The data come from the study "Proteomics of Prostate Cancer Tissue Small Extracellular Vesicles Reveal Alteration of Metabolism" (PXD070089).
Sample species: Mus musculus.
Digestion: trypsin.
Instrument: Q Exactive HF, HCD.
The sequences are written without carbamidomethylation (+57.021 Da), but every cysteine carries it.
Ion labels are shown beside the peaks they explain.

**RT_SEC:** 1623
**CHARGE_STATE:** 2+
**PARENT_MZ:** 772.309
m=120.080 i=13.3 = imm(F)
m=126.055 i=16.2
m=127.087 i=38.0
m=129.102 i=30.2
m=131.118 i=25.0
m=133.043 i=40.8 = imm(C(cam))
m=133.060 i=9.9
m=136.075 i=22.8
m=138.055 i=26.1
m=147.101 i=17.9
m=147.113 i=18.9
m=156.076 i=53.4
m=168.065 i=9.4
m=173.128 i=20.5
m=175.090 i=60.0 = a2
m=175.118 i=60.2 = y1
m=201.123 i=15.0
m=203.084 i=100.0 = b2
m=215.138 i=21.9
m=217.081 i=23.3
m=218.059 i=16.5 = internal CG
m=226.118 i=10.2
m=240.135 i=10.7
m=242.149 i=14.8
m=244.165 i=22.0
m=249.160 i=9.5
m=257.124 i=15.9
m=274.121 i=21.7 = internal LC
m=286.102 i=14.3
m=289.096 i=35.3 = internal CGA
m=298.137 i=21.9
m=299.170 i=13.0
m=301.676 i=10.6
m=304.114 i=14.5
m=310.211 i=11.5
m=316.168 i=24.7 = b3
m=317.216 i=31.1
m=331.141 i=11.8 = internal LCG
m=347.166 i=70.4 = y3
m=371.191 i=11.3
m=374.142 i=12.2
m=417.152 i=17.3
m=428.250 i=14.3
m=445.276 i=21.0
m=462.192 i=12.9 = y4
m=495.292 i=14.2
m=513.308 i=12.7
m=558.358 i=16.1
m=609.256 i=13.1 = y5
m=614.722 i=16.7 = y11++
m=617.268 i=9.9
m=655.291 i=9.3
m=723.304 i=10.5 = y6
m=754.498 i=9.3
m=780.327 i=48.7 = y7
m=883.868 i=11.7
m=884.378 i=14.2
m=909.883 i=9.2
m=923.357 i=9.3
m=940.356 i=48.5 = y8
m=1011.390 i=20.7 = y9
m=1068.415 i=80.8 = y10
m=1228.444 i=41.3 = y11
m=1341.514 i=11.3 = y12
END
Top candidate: AMLCGACGNFDGDR
Match probability: 99%
Monoisotopic mass: 1542.6014 Da | Matched intensity: 51% | Protein match: Mucin-2 (Fcgbpl1, E9PVG8) | Taxon: Mus musculus | Cleavage: one end was not made by the enzyme | Order not shown by the fragments: A1-M2, G12-D13